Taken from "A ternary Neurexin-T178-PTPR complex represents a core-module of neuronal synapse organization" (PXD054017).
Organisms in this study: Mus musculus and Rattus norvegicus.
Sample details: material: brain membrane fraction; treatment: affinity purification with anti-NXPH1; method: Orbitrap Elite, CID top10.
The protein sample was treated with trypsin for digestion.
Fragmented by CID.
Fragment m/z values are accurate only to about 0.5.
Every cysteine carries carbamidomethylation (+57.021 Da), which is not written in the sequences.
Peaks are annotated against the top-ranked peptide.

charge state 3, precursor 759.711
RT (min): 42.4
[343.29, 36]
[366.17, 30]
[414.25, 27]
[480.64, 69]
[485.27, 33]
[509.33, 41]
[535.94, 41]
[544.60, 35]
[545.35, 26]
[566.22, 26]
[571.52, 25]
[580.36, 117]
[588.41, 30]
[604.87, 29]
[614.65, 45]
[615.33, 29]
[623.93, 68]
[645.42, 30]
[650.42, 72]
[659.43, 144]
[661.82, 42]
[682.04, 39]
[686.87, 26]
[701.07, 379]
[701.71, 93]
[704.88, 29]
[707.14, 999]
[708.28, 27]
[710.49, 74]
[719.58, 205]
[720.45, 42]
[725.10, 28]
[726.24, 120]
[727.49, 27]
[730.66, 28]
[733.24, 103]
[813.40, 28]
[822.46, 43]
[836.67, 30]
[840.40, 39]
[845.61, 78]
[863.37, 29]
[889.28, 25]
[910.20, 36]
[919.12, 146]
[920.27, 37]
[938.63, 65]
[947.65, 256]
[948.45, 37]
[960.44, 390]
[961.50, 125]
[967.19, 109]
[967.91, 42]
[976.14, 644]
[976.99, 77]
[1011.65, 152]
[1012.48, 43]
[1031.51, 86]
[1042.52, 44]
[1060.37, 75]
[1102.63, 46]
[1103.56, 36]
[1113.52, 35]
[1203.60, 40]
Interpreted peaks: none made
Best hit: unknown